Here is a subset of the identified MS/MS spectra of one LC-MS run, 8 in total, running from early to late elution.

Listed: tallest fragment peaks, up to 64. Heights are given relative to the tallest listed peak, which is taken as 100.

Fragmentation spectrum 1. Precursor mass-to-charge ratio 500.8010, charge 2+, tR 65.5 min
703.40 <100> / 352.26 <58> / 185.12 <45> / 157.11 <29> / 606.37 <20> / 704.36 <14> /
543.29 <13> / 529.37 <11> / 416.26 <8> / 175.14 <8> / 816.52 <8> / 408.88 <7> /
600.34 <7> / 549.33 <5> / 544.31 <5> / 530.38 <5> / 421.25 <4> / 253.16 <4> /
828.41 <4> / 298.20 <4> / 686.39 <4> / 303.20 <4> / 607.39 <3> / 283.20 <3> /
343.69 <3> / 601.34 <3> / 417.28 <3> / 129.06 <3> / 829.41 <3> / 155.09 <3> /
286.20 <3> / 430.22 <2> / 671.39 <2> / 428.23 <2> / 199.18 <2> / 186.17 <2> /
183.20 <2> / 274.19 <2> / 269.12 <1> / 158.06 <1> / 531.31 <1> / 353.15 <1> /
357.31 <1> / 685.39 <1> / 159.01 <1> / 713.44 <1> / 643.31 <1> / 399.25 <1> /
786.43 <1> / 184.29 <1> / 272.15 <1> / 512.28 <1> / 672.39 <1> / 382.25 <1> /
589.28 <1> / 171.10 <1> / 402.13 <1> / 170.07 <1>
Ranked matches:
#1 ALLPGQFVR	99%
Ion assignments:
703.40 <100> (y6+) / 352.26 <58> (y6++) / 185.12 <45> (b2+) / 157.11 <29> (a2+ or y1-H2O+) / 606.37 <20> (y5+) / 704.36 <14> (y6+ isotope) /
543.29 <13> (?) / 529.37 <11> (?) / 416.26 <8> (?) / 175.14 <8> (y1+) / 816.52 <8> (y7+) / 408.88 <7> (y7++) /
600.34 <7> (?) / 549.33 <5> (y4+) / 544.31 <5> (?) / 530.38 <5> (?) / 421.25 <4> (y3+) / 253.16 <4> (?) /
828.41 <4> (?) / 298.20 <4> (b3+) / 686.39 <4> (y6-NH3+) / 303.20 <4> (?) / 607.39 <3> (y5+ isotope) / 283.20 <3> (?) /
343.69 <3> (?) / 601.34 <3> (?) / 417.28 <3> (?) / 129.06 <3> (?) / 829.41 <3> (?) / 155.09 <3> (?) /
286.20 <3> (?) / 430.22 <2> (?) / 671.39 <2> (?) / 428.23 <2> (?) / 199.18 <2> (?) / 186.17 <2> (?) /
183.20 <2> (?) / 274.19 <2> (?) / 269.12 <1> (?) / 158.06 <1> (?) / 531.31 <1> (?) / 353.15 <1> (?) /
357.31 <1> (?) / 685.39 <1> (?) / 159.01 <1> (?) / 713.44 <1> (?) / 643.31 <1> (?) / 399.25 <1> (?) /
786.43 <1> (?) / 184.29 <1> (?) / 272.15 <1> (?) / 512.28 <1> (?) / 672.39 <1> (?) / 382.25 <1> (?) /
589.28 <1> (?) / 171.10 <1> (?) / 402.13 <1> (?) / 170.07 <1> (?)

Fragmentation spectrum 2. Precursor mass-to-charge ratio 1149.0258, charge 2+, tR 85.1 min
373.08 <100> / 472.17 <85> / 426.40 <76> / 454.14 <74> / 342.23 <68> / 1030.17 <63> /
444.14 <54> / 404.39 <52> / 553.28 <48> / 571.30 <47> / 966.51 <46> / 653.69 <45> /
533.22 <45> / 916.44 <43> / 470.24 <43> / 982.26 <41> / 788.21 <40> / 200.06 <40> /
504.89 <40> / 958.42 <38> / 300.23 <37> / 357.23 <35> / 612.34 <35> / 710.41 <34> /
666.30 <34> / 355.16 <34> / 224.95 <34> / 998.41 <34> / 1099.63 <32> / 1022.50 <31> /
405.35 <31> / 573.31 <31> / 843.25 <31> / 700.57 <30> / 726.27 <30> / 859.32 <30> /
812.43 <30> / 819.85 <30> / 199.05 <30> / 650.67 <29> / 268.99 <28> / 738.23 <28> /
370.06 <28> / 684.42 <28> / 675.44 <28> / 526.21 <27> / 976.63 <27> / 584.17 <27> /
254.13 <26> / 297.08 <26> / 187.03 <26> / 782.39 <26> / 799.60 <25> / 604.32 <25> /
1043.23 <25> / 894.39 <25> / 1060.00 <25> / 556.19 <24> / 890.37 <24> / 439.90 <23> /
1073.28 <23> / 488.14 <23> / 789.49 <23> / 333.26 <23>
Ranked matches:
#1 EGADVVISYLSEDEDAAETQR	90%
Ion assignments:
373.08 <100> (b4+) / 472.17 <85> (b5+) / 426.40 <76> (?) / 454.14 <74> (b5-H2O+) / 342.23 <68> (?) / 1030.17 <63> (?) /
444.14 <54> (?) / 404.39 <52> (?) / 553.28 <48> (b6-H2O+) / 571.30 <47> (b6+) / 966.51 <46> (?) / 653.69 <45> (?) /
533.22 <45> (y4+) / 916.44 <43> (b9-H2O+) / 470.24 <43> (?) / 982.26 <41> (?) / 788.21 <40> (?) / 200.06 <40> (?) /
504.89 <40> (?) / 958.42 <38> (?) / 300.23 <37> (?) / 357.23 <35> (?) / 612.34 <35> (?) / 710.41 <34> (?) /
666.30 <34> (b7-H2O+) / 355.16 <34> (?) / 224.95 <34> (?) / 998.41 <34> (?) / 1099.63 <32> (?) / 1022.50 <31> (?) /
405.35 <31> (?) / 573.31 <31> (?) / 843.25 <31> (?) / 700.57 <30> (?) / 726.27 <30> (?) / 859.32 <30> (?) /
812.43 <30> (?) / 819.85 <30> (?) / 199.05 <30> (?) / 650.67 <29> (?) / 268.99 <28> (?) / 738.23 <28> (?) /
370.06 <28> (?) / 684.42 <28> (b7+) / 675.44 <28> (y6+) / 526.21 <27> (?) / 976.63 <27> (?) / 584.17 <27> (?) /
254.13 <26> (?) / 297.08 <26> (?) / 187.03 <26> (b2+) / 782.39 <26> (?) / 799.60 <25> (?) / 604.32 <25> (y5+) /
1043.23 <25> (?) / 894.39 <25> (?) / 1060.00 <25> (?) / 556.19 <24> (?) / 890.37 <24> (?) / 439.90 <23> (?) /
1073.28 <23> (?) / 488.14 <23> (?) / 789.49 <23> (?) / 333.26 <23> (?)

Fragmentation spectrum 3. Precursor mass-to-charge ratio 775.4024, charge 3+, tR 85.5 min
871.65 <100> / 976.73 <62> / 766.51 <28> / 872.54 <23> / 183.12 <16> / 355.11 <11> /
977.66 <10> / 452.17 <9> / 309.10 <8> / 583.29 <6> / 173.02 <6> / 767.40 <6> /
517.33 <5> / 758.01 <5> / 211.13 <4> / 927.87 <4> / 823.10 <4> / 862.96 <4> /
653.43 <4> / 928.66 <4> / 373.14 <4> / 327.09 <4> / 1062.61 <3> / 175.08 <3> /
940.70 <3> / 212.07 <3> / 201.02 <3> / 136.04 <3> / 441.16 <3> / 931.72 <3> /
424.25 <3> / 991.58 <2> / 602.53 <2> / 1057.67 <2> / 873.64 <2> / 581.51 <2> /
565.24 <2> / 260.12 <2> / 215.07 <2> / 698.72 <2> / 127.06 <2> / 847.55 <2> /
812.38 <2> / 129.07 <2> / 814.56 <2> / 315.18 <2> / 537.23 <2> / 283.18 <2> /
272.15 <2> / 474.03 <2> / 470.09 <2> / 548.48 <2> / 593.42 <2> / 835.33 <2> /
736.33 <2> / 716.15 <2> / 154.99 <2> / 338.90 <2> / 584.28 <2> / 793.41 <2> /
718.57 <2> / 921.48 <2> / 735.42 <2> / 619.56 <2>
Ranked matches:
#1 EAGDPLPLPERVEQFEGATIR	99%
Ion assignments:
871.65 <100> (y15++) / 976.73 <62> (y17++) / 766.51 <28> (y13++ or b14++) / 872.54 <23> (?) / 183.12 <16> (b2-H2O+) / 355.11 <11> (b4-H2O+) /
977.66 <10> (?) / 452.17 <9> (b5-H2O+) / 309.10 <8> (?) / 583.29 <6> (b6+) / 173.02 <6> (a2+) / 767.40 <6> (?) /
517.33 <5> (y5+) / 758.01 <5> (?) / 211.13 <4> (?) / 927.87 <4> (?) / 823.10 <4> (y14++) / 862.96 <4> (?) /
653.43 <4> (y11++) / 928.66 <4> (?) / 373.14 <4> (b4+) / 327.09 <4> (?) / 1062.61 <3> (y19++) / 175.08 <3> (y1+) /
940.70 <3> (?) / 212.07 <3> (?) / 201.02 <3> (b2+) / 136.04 <3> (?) / 441.16 <3> (?) / 931.72 <3> (?) /
424.25 <3> (?) / 991.58 <2> (?) / 602.53 <2> (?) / 1057.67 <2> (?) / 873.64 <2> (?) / 581.51 <2> (?) /
565.24 <2> (b6-H2O+) / 260.12 <2> (?) / 215.07 <2> (?) / 698.72 <2> (?) / 127.06 <2> (?) / 847.55 <2> (?) /
812.38 <2> (?) / 129.07 <2> (?) / 814.56 <2> (?) / 315.18 <2> (?) / 537.23 <2> (?) / 283.18 <2> (?) /
272.15 <2> (?) / 474.03 <2> (?) / 470.09 <2> (?) / 548.48 <2> (?) / 593.42 <2> (?) / 835.33 <2> (?) /
736.33 <2> (?) / 716.15 <2> (?) / 154.99 <2> (?) / 338.90 <2> (?) / 584.28 <2> (b6+ isotope) / 793.41 <2> (?) /
718.57 <2> (?) / 921.48 <2> (?) / 735.42 <2> (?) / 619.56 <2> (?)

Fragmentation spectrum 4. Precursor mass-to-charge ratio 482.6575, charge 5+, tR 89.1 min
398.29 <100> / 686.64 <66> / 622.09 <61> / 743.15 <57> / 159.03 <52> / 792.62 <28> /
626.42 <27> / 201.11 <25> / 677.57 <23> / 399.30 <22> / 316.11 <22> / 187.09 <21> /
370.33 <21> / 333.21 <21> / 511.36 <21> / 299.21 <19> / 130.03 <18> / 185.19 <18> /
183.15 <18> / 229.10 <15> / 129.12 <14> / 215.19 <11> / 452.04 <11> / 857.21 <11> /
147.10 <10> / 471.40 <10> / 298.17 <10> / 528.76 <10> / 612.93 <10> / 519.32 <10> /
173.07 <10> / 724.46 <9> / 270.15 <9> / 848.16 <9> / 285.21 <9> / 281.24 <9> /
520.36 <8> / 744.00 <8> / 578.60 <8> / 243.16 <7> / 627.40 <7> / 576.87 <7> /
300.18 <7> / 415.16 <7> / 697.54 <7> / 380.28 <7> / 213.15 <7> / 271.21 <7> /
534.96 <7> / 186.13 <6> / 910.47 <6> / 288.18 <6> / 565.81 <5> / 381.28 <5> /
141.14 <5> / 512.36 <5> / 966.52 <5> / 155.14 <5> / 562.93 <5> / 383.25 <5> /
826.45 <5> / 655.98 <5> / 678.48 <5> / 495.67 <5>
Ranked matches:
#1 KGIVIDAEVLESVDRHEWWK	99%
Ion assignments:
398.29 <100> (b4+) / 686.64 <66> (y10++) / 622.09 <61> (y9++) / 743.15 <57> (y11++) / 159.03 <52> (imm W) / 792.62 <28> (y12++) /
626.42 <27> (b6+) / 201.11 <25> (?) / 677.57 <23> (b13++ or y10-H2O++) / 399.30 <22> (b4+ isotope) / 316.11 <22> (?) / 187.09 <21> (?) /
370.33 <21> (a4+) / 333.21 <21> (y2+) / 511.36 <21> (b5+) / 299.21 <19> (b3+) / 130.03 <18> (?) / 185.19 <18> (?) /
183.15 <18> (?) / 229.10 <15> (?) / 129.12 <14> (y1-H2O+) / 215.19 <11> (?) / 452.04 <11> (?) / 857.21 <11> (y13++) /
147.10 <10> (y1+) / 471.40 <10> (y6++) / 298.17 <10> (?) / 528.76 <10> (y7++ or y12+++) / 612.93 <10> (?) / 519.32 <10> (y3+) /
173.07 <10> (?) / 724.46 <9> (?) / 270.15 <9> (?) / 848.16 <9> (?) / 285.21 <9> (?) / 281.24 <9> (b3-H2O+) /
520.36 <8> (?) / 744.00 <8> (?) / 578.60 <8> (?) / 243.16 <7> (?) / 627.40 <7> (b6+ isotope) / 576.87 <7> (?) /
300.18 <7> (?) / 415.16 <7> (?) / 697.54 <7> (b7+) / 380.28 <7> (b4-H2O+) / 213.15 <7> (?) / 271.21 <7> (?) /
534.96 <7> (?) / 186.13 <6> (?) / 910.47 <6> (?) / 288.18 <6> (?) / 565.81 <5> (?) / 381.28 <5> (?) /
141.14 <5> (?) / 512.36 <5> (b5+ isotope) / 966.52 <5> (?) / 155.14 <5> (?) / 562.93 <5> (?) / 383.25 <5> (?) /
826.45 <5> (b8+) / 655.98 <5> (?) / 678.48 <5> (?) / 495.67 <5> (?)

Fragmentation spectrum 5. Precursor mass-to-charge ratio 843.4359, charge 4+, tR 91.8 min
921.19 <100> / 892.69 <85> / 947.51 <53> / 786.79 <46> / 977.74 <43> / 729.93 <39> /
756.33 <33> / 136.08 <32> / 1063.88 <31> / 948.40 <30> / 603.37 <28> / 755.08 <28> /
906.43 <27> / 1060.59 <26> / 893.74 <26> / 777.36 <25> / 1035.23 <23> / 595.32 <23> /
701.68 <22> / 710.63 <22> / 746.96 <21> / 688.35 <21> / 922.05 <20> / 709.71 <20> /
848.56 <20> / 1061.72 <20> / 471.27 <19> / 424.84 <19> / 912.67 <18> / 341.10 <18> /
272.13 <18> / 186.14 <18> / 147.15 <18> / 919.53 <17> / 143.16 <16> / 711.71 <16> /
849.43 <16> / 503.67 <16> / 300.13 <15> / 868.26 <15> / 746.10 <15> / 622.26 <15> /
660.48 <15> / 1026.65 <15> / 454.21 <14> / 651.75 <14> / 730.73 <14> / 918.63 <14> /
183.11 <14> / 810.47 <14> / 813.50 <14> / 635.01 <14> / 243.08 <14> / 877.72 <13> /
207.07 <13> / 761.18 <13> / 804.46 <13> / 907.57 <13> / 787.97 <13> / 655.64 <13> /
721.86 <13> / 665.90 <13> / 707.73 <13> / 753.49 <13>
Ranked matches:
#1 AYGTRVEAVLGQGDLGPDLGGGLHTAEVDYLVK	90%
Ion assignments:
921.19 <100> (y18++) / 892.69 <85> (y17++) / 947.51 <53> (b9+) / 786.79 <46> (y15++) / 977.74 <43> (y19++) / 729.93 <39> (y14++) /
756.33 <33> (?) / 136.08 <32> (imm Y) / 1063.88 <31> (y21++) / 948.40 <30> (b9+ isotope) / 603.37 <28> (?) / 755.08 <28> (?) /
906.43 <27> (?) / 1060.59 <26> (b10+) / 893.74 <26> (?) / 777.36 <25> (b7+) / 1035.23 <23> (y20++) / 595.32 <23> (?) /
701.68 <22> (?) / 710.63 <22> (?) / 746.96 <21> (?) / 688.35 <21> (?) / 922.05 <20> (?) / 709.71 <20> (y21+++ or b14++) /
848.56 <20> (?) / 1061.72 <20> (b10+ isotope) / 471.27 <19> (?) / 424.84 <19> (b8++) / 912.67 <18> (?) / 341.10 <18> (?) /
272.13 <18> (?) / 186.14 <18> (?) / 147.15 <18> (y1+) / 919.53 <17> (y8-NH3+ or a9+) / 143.16 <16> (?) / 711.71 <16> (?) /
849.43 <16> (?) / 503.67 <16> (?) / 300.13 <15> (?) / 868.26 <15> (?) / 746.10 <15> (?) / 622.26 <15> (?) /
660.48 <15> (?) / 1026.65 <15> (?) / 454.21 <14> (?) / 651.75 <14> (?) / 730.73 <14> (?) / 918.63 <14> (?) /
183.11 <14> (?) / 810.47 <14> (?) / 813.50 <14> (?) / 635.01 <14> (?) / 243.08 <14> (?) / 877.72 <13> (?) /
207.07 <13> (a2+) / 761.18 <13> (?) / 804.46 <13> (?) / 907.57 <13> (?) / 787.97 <13> (?) / 655.64 <13> (?) /
721.86 <13> (?) / 665.90 <13> (?) / 707.73 <13> (?) / 753.49 <13> (?)

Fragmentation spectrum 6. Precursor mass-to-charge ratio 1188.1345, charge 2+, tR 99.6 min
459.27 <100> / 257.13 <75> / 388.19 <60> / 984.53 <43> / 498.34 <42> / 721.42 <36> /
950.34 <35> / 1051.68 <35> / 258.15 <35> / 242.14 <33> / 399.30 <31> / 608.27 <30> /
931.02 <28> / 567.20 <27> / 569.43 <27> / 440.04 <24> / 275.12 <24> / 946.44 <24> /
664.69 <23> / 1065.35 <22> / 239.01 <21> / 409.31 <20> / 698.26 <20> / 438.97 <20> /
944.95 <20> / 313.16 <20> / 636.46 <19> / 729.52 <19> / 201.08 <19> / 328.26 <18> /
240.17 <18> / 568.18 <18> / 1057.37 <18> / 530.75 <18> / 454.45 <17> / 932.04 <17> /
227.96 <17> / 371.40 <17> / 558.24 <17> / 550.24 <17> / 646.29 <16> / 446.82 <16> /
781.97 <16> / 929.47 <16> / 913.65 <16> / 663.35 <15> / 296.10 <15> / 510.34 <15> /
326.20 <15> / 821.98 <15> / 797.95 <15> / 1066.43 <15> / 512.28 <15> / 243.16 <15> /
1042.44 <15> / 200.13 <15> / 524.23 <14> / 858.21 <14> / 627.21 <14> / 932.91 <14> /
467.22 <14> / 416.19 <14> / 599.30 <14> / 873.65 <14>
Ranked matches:
#1 VAAQQSLSQAVAGLTNDYVALQK	99%
Ion assignments:
459.27 <100> (y4+) / 257.13 <75> (y2-H2O+) / 388.19 <60> (y3+) / 984.53 <43> (b10+) / 498.34 <42> (b5+) / 721.42 <36> (y6+) /
950.34 <35> (y8+) / 1051.68 <35> (y9+) / 258.15 <35> (?) / 242.14 <33> (b3+) / 399.30 <31> (?) / 608.27 <30> (?) /
931.02 <28> (?) / 567.20 <27> (b6-H2O+) / 569.43 <27> (?) / 440.04 <24> (?) / 275.12 <24> (y2+) / 946.44 <24> (?) /
664.69 <23> (?) / 1065.35 <22> (?) / 239.01 <21> (?) / 409.31 <20> (?) / 698.26 <20> (b7+) / 438.97 <20> (?) /
944.95 <20> (?) / 313.16 <20> (?) / 636.46 <19> (?) / 729.52 <19> (?) / 201.08 <19> (?) / 328.26 <18> (?) /
240.17 <18> (?) / 568.18 <18> (?) / 1057.37 <18> (?) / 530.75 <18> (?) / 454.45 <17> (?) / 932.04 <17> (?) /
227.96 <17> (?) / 371.40 <17> (?) / 558.24 <17> (y5+) / 550.24 <17> (?) / 646.29 <16> (?) / 446.82 <16> (?) /
781.97 <16> (?) / 929.47 <16> (?) / 913.65 <16> (?) / 663.35 <15> (?) / 296.10 <15> (?) / 510.34 <15> (?) /
326.20 <15> (?) / 821.98 <15> (?) / 797.95 <15> (?) / 1066.43 <15> (?) / 512.28 <15> (?) / 243.16 <15> (?) /
1042.44 <15> (?) / 200.13 <15> (?) / 524.23 <14> (?) / 858.21 <14> (?) / 627.21 <14> (?) / 932.91 <14> (?) /
467.22 <14> (?) / 416.19 <14> (?) / 599.30 <14> (?) / 873.65 <14> (?)

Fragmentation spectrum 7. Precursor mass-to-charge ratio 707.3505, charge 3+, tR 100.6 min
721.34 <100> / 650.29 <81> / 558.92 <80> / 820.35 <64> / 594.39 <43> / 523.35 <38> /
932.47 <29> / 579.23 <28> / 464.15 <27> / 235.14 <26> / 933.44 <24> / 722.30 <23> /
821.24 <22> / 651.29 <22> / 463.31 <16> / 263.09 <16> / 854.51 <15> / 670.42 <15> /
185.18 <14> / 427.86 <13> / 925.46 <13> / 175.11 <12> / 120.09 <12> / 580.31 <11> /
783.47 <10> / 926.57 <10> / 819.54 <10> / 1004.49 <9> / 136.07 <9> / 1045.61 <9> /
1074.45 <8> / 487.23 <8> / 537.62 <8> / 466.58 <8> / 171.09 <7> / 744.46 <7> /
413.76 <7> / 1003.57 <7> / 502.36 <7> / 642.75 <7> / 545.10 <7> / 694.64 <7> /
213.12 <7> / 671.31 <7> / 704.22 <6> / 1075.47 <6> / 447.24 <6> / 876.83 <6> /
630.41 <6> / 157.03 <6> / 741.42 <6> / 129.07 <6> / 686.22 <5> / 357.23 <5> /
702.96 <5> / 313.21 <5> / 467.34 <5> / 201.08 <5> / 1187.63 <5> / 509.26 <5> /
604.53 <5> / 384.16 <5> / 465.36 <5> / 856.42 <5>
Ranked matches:
#1 DFPSKEDIIAAIVAADC[+57.0215]ER	99%
Ion assignments:
721.34 <100> (y6+) / 650.29 <81> (y5+) / 558.92 <80> (b10++ or y15+++) / 820.35 <64> (y7+) / 594.39 <43> (b11++) / 523.35 <38> (b9++) /
932.47 <29> (b8+) / 579.23 <28> (y4+) / 464.15 <27> (y3+) / 235.14 <26> (a2+) / 933.44 <24> (y8+) / 722.30 <23> (y6+ isotope) /
821.24 <22> (y7+ isotope) / 651.29 <22> (?) / 463.31 <16> (?) / 263.09 <16> (b2+) / 854.51 <15> (?) / 670.42 <15> (?) /
185.18 <14> (?) / 427.86 <13> (?) / 925.46 <13> (?) / 175.11 <12> (y1+) / 120.09 <12> (imm F) / 580.31 <11> (y4+ isotope) /
783.47 <10> (?) / 926.57 <10> (?) / 819.54 <10> (?) / 1004.49 <9> (y9+) / 136.07 <9> (?) / 1045.61 <9> (b9+) /
1074.45 <8> (?) / 487.23 <8> (?) / 537.62 <8> (?) / 466.58 <8> (?) / 171.09 <7> (?) / 744.46 <7> (?) /
413.76 <7> (?) / 1003.57 <7> (?) / 502.36 <7> (?) / 642.75 <7> (?) / 545.10 <7> (?) / 694.64 <7> (?) /
213.12 <7> (?) / 671.31 <7> (?) / 704.22 <6> (?) / 1075.47 <6> (?) / 447.24 <6> (?) / 876.83 <6> (?) /
630.41 <6> (?) / 157.03 <6> (y1-H2O+) / 741.42 <6> (?) / 129.07 <6> (?) / 686.22 <5> (b6-H2O+) / 357.23 <5> (?) /
702.96 <5> (?) / 313.21 <5> (?) / 467.34 <5> (?) / 201.08 <5> (?) / 1187.63 <5> (b11+) / 509.26 <5> (?) /
604.53 <5> (?) / 384.16 <5> (?) / 465.36 <5> (?) / 856.42 <5> (?)

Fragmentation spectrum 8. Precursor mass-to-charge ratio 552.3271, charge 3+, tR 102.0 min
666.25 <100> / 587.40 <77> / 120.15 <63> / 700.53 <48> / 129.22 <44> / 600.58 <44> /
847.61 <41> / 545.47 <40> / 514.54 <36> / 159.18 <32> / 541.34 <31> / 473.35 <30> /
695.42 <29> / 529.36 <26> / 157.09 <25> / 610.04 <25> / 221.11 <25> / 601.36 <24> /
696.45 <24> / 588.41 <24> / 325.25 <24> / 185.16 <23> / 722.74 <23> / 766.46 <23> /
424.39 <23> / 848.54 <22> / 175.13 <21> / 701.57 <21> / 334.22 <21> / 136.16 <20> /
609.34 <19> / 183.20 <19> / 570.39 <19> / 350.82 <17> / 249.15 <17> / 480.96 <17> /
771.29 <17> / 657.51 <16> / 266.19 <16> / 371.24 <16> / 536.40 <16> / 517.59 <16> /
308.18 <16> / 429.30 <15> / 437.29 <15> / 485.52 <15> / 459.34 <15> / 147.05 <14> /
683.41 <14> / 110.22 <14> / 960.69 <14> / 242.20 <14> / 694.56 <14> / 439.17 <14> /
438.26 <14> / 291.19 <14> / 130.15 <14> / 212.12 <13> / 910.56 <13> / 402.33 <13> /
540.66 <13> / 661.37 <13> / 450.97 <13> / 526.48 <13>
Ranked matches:
#1 NPLLQEIFLNAVRK	99%
Ion assignments:
666.25 <100> (y11++) / 587.40 <77> (y5+) / 120.15 <63> (imm F) / 700.53 <48> (y6+) / 129.22 <44> (y1-H2O+) / 600.58 <44> (y10-H2O++) /
847.61 <41> (y7+) / 545.47 <40> (y9++) / 514.54 <36> (y13+++) / 159.18 <32> (?) / 541.34 <31> (?) / 473.35 <30> (y4+) /
695.42 <29> (b6+) / 529.36 <26> (?) / 157.09 <25> (?) / 610.04 <25> (?) / 221.11 <25> (?) / 601.36 <24> (?) /
696.45 <24> (?) / 588.41 <24> (y5+ isotope) / 325.25 <24> (b3+) / 185.16 <23> (?) / 722.74 <23> (y12++) / 766.46 <23> (?) /
424.39 <23> (y7++) / 848.54 <22> (y7+ isotope) / 175.13 <21> (?) / 701.57 <21> (y6+ isotope) / 334.22 <21> (?) / 136.16 <20> (?) /
609.34 <19> (y10++) / 183.20 <19> (?) / 570.39 <19> (y5-NH3+) / 350.82 <17> (y6++) / 249.15 <17> (?) / 480.96 <17> (y8++) /
771.29 <17> (y13++) / 657.51 <16> (?) / 266.19 <16> (?) / 371.24 <16> (?) / 536.40 <16> (?) / 517.59 <16> (?) /
308.18 <16> (b3-NH3+) / 429.30 <15> (?) / 437.29 <15> (?) / 485.52 <15> (?) / 459.34 <15> (?) / 147.05 <14> (y1+) /
683.41 <14> (?) / 110.22 <14> (?) / 960.69 <14> (y8+) / 242.20 <14> (?) / 694.56 <14> (?) / 439.17 <14> (?) /
438.26 <14> (?) / 291.19 <14> (?) / 130.15 <14> (?) / 212.12 <13> (b2+) / 910.56 <13> (?) / 402.33 <13> (y3+) /
540.66 <13> (?) / 661.37 <13> (?) / 450.97 <13> (?) / 526.48 <13> (?)

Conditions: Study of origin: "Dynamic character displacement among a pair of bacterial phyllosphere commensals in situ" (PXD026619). The study's record names Rhizobium sp. Leaf68 and Sphingomonas sp. Leaf257. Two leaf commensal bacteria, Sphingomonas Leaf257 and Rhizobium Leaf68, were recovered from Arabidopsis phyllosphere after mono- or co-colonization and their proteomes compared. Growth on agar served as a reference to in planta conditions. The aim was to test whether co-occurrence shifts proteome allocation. Proteins were cut into peptides with trypsin. Spectra were acquired by HCD fragmentation; the instrument was Orbitrap Fusion. Fragments were measured at unit resolution, so match them within 0.5 m/z.